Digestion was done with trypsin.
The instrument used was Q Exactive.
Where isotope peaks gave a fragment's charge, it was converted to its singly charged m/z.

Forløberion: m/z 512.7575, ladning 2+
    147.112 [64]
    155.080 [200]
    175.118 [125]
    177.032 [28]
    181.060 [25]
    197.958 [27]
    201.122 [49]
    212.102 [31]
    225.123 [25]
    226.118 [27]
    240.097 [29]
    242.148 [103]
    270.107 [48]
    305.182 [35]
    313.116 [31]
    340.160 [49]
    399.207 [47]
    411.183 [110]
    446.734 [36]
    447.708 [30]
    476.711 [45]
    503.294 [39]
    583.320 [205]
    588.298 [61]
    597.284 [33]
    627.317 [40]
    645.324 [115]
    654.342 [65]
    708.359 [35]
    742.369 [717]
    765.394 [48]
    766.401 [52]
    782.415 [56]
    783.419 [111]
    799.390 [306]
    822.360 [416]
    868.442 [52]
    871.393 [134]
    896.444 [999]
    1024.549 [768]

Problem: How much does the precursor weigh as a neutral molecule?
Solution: By the relation M = (m/z − 1.00728) × 2, M is 1023.500 Da.

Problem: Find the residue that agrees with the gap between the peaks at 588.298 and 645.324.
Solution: The residue matching the gap of 57.026 is glycine (G), residue mass 57.021.

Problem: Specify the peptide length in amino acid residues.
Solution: The peptide has 12 residues.

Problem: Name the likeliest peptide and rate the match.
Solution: GAPGPGPADASK
Confidence in the match: almost certain

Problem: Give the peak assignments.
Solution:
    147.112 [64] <y1>
    155.080 [200] <internal PG>
    175.118 [125] <?>
    177.032 [28] <?>
    181.060 [25] <?>
    197.958 [27] <?>
    201.122 [49] <?>
    212.102 [31] <internal GPG>
    225.123 [25] <?>
    226.118 [27] <b3>
    240.097 [29] <?>
    242.148 [103] <?>
    270.107 [48] <?>
    305.182 [35] <y3>
    313.116 [31] <?>
    340.160 [49] <?>
    399.207 [47] <?>
    411.183 [110] <?>
    446.734 [36] <?>
    447.708 [30] <?>
    476.711 [45] <?>
    503.294 [39] <?>
    583.320 [205] <?>
    588.298 [61] <y6>
    597.284 [33] <?>
    627.317 [40] <?>
    645.324 [115] <y7>
    654.342 [65] <?>
    708.359 [35] <?>
    742.369 [717] <y8>
    765.394 [48] <?>
    766.401 [52] <?>
    782.415 [56] <?>
    783.419 [111] <?>
    799.390 [306] <y9>
    822.360 [416] <?>
    868.442 [52] <?>
    871.393 [134] <?>
    896.444 [999] <y10>
    1024.549 [768] <?>

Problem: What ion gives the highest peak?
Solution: The peak at m/z 896.444 is assigned to y10, which represents the last 10 residues (PGPGPADASK), charge 1+.